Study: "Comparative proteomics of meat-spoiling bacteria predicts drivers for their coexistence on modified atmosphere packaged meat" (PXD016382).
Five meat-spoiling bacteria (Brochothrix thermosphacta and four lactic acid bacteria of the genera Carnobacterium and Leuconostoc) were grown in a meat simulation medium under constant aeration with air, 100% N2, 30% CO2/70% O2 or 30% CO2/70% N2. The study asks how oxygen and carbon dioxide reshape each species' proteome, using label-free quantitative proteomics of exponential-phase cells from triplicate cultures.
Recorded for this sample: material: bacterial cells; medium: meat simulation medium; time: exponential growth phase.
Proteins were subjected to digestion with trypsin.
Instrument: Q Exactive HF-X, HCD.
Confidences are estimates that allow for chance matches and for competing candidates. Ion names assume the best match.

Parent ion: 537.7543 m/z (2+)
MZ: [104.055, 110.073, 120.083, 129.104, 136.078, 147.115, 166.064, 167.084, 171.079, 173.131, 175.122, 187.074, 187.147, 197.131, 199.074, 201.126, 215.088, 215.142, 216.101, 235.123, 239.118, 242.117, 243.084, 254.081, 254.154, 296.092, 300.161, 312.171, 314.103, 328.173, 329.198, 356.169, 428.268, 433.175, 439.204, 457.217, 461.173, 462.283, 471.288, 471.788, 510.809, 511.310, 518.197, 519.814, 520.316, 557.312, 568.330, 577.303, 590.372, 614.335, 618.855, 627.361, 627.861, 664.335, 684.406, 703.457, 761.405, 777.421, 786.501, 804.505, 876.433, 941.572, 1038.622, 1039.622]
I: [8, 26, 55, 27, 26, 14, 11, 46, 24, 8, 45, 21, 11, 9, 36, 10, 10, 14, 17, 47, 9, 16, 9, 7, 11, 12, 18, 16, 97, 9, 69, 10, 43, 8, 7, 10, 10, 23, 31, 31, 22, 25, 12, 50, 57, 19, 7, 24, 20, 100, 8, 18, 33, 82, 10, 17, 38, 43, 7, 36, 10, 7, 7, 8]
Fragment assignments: 175.122 y1, 329.198 y3, 428.268 y4, 557.312 y5, 614.335 y6, 761.405 y7, 876.433 y8, 199.074 b2, 314.103 b3, 461.173 b4, 518.197 b5, 312.171 y3-NH3, 296.092 b3-H2O, 171.079 a2, 433.175 a4, 254.154 int VPG, 120.083 F immonium
Best hit: (+26)-DGDFGEVPGR
Certainty: probable
Mods: an acetaldehyde adduct on the N-terminus
Calculated monoisotopic mass: 1073.4778 Da
Intensity explained: 39%
Backbone bonds with an ion: 7 of 9
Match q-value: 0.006
Order not shown by the fragments: D1-G2, P8-G9